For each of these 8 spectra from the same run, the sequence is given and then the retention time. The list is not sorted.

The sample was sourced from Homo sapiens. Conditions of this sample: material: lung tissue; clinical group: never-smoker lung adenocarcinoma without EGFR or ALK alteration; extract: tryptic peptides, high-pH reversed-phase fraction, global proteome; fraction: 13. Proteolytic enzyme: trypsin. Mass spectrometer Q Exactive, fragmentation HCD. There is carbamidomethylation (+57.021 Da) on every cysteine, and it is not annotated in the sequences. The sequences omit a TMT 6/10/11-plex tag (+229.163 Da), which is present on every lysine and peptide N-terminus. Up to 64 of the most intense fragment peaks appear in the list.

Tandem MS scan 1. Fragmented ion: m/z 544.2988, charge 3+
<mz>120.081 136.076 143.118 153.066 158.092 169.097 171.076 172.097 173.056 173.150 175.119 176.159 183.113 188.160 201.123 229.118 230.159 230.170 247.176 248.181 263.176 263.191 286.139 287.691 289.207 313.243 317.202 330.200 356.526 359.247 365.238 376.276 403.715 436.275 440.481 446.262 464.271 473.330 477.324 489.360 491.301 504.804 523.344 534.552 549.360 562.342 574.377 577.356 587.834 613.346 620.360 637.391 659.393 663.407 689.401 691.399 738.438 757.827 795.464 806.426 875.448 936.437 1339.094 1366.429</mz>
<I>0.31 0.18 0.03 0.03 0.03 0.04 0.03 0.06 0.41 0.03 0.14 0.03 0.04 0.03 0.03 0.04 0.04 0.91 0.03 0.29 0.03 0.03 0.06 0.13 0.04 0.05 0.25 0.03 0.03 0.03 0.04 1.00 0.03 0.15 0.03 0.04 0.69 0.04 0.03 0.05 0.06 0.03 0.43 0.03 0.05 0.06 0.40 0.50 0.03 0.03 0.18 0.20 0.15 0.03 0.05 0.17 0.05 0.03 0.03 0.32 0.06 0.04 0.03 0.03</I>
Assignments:
- Imm-F, 120.081
- cleaved tag, 230.170
- a(1), 289.207
- b(1), 317.202
- y(1)-NH3, 359.247
- y(1), 376.276
- a(2), 436.275
- b(2)-H2O, 446.262
- b(2), 464.271
- y(2), 523.344
- a(3), 549.360
- b(3), 577.356
- y(3)-NH3, 620.360
- y(3), 637.391
- a(4), 663.407
- b(4), 691.399
- y(4), 738.438
- b(5), 806.426
- b(6)-H2O, 875.448
Putative peptide: SFLNDSTNFK
Chance of being right: 0.99
Alternatives: nothing close
Retention time: 148.0 min

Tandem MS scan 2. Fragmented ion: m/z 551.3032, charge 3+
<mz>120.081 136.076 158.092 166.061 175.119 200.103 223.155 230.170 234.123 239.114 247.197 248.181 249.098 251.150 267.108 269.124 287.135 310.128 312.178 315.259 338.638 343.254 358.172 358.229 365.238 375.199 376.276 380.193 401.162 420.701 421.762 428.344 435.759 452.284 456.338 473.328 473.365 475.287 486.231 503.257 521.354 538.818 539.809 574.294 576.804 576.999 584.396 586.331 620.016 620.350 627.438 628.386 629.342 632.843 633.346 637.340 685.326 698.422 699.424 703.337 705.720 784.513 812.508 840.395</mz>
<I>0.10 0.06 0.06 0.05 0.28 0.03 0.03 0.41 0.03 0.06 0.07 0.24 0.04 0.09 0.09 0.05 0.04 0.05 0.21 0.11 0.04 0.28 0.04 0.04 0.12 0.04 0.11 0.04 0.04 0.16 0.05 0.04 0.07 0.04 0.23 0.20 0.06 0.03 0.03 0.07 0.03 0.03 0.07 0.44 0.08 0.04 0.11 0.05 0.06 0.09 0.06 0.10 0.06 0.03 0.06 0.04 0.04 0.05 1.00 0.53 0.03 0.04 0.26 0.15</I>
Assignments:
- y(1)-NH3, 158.092
- y(1), 175.119
- internal-AQ, 200.103
- internal-LH-CO, 223.155
- cleaved tag, 230.170
- internal-HE-CO, 239.114
- internal-HE-H2O, 249.098
- internal-LH, 251.150
- internal-HE, 267.108
- y(2)-NH3, 287.135
- a(1), 315.259
- b(1), 343.254
- y(3)-NH3, 358.172
- y(3), 375.199
- internal-LHE, 380.193
- y(7)++, 420.701
- a(2), 428.344
- b(2), 456.338
- b(6)++, 475.287
- y(4)-NH3, 486.231
- y(4), 503.257
- b(7)++, 539.809
- y(5), 574.294
- b(3), 584.396
- y(6)-H2O, 685.326
- b(4), 699.424
- y(6), 703.337
- a(5), 784.513
- b(5), 812.508
- y(7), 840.395
Putative peptide: LLQDLHEAQAER
Chance of being right: 0.99
Alternatives: nothing close
Retention time: 130.9 min

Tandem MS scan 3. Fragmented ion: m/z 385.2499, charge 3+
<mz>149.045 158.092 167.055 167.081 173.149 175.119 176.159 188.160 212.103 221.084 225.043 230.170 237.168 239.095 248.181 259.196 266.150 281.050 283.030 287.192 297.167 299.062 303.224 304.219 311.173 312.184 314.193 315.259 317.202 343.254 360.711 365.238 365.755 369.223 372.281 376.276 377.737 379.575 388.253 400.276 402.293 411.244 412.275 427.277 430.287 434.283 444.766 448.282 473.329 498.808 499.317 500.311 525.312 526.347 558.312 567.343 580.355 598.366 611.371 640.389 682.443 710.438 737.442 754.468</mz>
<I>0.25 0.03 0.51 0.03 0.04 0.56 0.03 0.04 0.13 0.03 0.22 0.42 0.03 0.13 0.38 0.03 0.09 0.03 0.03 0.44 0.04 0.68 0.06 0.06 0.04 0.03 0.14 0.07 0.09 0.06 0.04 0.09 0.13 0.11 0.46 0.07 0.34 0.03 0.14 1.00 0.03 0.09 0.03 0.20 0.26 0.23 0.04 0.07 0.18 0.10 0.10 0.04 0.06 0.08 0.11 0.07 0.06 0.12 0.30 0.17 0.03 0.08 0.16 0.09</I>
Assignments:
- y(1)-NH3, 158.092
- y(1), 175.119
- internal-PN, 212.103
- cleaved tag, 230.170
- a(1), 259.196
- b(1), 287.192
- internal-PNV, 311.173
- y(2)-NH3, 314.193
- y(6)-NH3++, 369.223
- a(2), 372.281
- y(6)++, 377.737
- parent-NH3+++, 379.575
- b(2), 400.276
- y(3)-NH3, 427.277
- y(7)++, 434.283
- y(4)-NH3, 526.347
- internal-PNVLR, 580.355
- b(4), 611.371
- y(5)-NH3, 640.389
- a(5), 682.443
- b(5), 710.438
- y(6)-NH3, 737.442
- y(6), 754.468
Putative peptide: GIPNVLRR
Chance of being right: 0.99
Alternatives: nothing close
Retention time: 112.7 min

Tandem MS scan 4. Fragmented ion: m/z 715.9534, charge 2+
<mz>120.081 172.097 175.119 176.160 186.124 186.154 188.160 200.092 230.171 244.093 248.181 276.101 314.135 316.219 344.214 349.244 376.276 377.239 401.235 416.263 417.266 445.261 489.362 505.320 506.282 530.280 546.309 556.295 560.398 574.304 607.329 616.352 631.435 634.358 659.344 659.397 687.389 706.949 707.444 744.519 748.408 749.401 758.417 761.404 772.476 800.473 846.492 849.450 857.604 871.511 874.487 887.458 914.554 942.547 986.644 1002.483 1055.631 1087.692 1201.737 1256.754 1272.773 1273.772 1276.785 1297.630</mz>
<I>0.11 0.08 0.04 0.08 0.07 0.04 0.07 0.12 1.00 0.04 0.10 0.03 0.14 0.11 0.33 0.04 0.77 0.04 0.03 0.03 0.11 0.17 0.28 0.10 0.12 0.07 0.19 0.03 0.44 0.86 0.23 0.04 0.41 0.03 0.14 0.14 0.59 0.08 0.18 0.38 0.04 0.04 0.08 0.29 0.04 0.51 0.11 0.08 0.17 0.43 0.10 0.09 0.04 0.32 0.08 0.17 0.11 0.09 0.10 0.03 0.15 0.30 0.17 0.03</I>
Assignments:
- cleaved tag, 230.171
- y(4)++, 316.219
- b(1), 344.214
- y(1), 376.276
- a(2), 417.266
- b(2), 445.261
- y(2), 489.362
- a(3), 546.309
- b(3)-H2O, 556.295
- y(3), 560.398
- b(3), 574.304
- y(4), 631.435
- a(4), 659.397
- b(4), 687.389
- parent-H2O++, 706.949
- parent-NH3++, 707.444
- y(5), 744.519
- a(5), 772.476
- b(5), 800.473
- y(6), 857.604
- b(6), 871.511
- a(7), 914.554
- b(7), 942.547
- y(7), 986.644
- b(8), 1055.631
- y(8), 1087.692
Putative peptide: NTEILAALK
Chance of being right: 0.99
Alternatives: nothing close
Retention time: 154.2 min

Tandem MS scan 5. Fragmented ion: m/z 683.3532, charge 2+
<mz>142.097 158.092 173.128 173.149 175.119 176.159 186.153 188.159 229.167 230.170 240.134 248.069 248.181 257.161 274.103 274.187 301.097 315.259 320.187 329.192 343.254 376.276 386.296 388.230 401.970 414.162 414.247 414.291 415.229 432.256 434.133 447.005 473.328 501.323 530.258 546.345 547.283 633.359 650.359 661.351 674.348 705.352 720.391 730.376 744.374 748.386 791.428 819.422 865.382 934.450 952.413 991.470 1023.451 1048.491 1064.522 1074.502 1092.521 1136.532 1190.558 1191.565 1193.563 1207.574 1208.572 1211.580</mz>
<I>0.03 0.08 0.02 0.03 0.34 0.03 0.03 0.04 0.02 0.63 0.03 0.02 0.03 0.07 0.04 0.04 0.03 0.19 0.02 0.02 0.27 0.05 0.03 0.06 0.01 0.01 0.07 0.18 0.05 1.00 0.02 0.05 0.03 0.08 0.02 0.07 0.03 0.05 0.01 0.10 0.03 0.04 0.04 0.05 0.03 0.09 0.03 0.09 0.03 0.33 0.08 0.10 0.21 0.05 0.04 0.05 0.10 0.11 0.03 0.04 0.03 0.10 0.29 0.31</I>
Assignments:
- y(1)-NH3, 158.092
- y(1), 175.119
- cleaved tag, 230.170
- internal-SC, 248.069
- y(2)-NH3, 257.161
- internal-SAD, 274.103
- y(2), 274.187
- a(1), 315.259
- b(1), 343.254
- a(2), 386.296
- y(4)-H2O, 414.247
- b(2), 414.291
- y(4)-NH3, 415.229
- y(4), 432.256
- internal-CSAD, 434.133
- a(3), 473.328
- b(3), 501.323
- y(5)-NH3, 530.258
- y(5), 547.283
- a(4), 633.359
- b(4), 661.351
- parent-H2O++, 674.348
- y(7), 705.352
- a(5), 720.391
- b(5)-H2O, 730.376
- b(5), 748.386
- a(6), 791.428
- b(6), 819.422
- y(8), 865.382
- b(7), 934.450
- y(9), 952.413
- b(8), 991.470
- y(10), 1023.451
- a(9), 1064.522
- b(9)-H2O, 1074.502
- b(9), 1092.521
Putative peptide: LASCSADGTVR
Chance of being right: 0.99
Alternatives: nothing close
Retention time: 98.3 min

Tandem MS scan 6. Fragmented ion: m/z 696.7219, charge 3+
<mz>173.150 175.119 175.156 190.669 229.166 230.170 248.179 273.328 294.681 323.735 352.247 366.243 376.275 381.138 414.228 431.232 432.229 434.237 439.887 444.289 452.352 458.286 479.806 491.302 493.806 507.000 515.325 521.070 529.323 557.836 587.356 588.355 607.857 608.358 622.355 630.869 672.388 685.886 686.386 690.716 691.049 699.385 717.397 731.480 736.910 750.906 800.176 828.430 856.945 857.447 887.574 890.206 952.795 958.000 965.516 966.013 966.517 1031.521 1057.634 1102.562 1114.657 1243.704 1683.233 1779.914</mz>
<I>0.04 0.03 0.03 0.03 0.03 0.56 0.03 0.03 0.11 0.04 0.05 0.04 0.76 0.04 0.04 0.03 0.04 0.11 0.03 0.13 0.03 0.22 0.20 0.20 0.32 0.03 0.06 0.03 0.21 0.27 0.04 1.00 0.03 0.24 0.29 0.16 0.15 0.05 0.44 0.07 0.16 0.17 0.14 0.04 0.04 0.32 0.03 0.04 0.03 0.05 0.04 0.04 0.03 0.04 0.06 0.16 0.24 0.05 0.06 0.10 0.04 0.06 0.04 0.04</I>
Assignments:
- cleaved tag, 230.170
- y(3)++, 294.681
- b(3)++, 366.243
- y(1), 376.275
- y(5)-H2O++, 414.228
- b(5)++, 458.286
- y(2), 491.302
- b(6)++, 493.806
- b(7)++, 529.323
- b(8)++, 557.836
- y(3), 588.355
- b(9)++, 622.355
- b(10)++, 686.386
- parent-H2O+++, 690.716
- parent-NH3+++, 691.049
- y(4)-H2O, 699.385
- y(4), 717.397
- b(3), 731.480
- b(11)++, 750.906
- y(5)-NH3, 828.430
- b(13)++, 856.945
- b(13)++ isotope, 857.447
- y(7), 1031.521
- b(7), 1057.634
- y(8), 1102.562
- b(8), 1114.657
- b(9), 1243.704
Putative peptide: SKGPSAAGEQEPDK
Chance of being right: 0.99
Alternatives: nothing close
Retention time: 90.5 min

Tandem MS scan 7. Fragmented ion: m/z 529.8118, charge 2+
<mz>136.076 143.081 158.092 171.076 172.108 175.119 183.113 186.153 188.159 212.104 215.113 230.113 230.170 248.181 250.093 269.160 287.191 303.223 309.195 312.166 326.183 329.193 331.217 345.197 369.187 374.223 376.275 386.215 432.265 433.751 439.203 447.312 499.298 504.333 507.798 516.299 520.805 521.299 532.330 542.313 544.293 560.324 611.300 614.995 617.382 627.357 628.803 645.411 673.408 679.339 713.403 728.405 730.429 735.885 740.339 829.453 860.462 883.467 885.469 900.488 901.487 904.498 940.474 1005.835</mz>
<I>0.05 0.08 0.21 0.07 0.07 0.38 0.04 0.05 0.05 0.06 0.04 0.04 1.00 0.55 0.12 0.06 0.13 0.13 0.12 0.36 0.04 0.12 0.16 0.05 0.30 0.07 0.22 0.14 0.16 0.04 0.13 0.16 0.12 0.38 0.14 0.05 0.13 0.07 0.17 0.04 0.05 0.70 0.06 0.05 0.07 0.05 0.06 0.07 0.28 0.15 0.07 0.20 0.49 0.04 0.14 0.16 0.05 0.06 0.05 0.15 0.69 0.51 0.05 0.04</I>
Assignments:
- y(1)-NH3, 158.092
- y(1), 175.119
- internal-GPG, 212.104
- y(2)-NH3, 215.113
- internal-TQ, 230.113
- cleaved tag, 230.170
- a(1), 303.223
- y(3)-NH3, 312.166
- y(3), 329.193
- b(1), 331.217
- y(4)-NH3, 369.187
- y(4), 386.215
- b(2), 432.265
- y(5), 499.298
- parent-H2O++, 520.805
- parent-NH3++, 521.299
- a(3), 532.330
- b(3)-H2O, 542.313
- b(3), 560.324
- y(6), 627.357
- a(4), 645.411
- b(4), 673.408
- b(5)-NH3, 713.403
- y(7), 728.405
- b(5), 730.429
Putative peptide: TTQLGPGR
Chance of being right: 0.99
Alternatives: nothing close
Retention time: 89.2 min

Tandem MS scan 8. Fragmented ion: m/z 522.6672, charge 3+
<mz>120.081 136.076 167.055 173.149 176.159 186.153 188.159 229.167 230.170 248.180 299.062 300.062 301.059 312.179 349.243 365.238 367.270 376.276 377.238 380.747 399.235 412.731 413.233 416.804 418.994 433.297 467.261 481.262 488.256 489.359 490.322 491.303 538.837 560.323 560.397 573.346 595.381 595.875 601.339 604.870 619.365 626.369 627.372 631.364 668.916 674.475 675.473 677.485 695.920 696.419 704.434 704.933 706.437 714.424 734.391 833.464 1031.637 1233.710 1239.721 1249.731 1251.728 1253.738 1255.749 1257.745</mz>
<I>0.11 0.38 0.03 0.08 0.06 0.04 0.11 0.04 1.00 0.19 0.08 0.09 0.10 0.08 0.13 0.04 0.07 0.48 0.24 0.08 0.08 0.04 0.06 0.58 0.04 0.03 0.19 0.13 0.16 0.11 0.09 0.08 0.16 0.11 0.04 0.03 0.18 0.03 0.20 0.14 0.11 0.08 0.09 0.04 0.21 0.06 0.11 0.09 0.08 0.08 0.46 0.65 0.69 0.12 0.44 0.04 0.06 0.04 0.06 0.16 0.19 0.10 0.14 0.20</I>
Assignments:
- Imm-F, 120.081
- cleaved tag, 230.170
- a(1), 349.243
- y(2)++, 367.270
- y(1), 376.276
- b(1), 377.238
- y(3)++, 416.804
- b(2), 490.322
- y(5)++, 538.837
- y(6)++, 595.381
- b(3), 619.365
- b(4), 734.391
- b(5), 833.464
Putative peptide: FLEDVKK
Chance of being right: 0.99
Alternatives: nothing close
Retention time: 135.9 min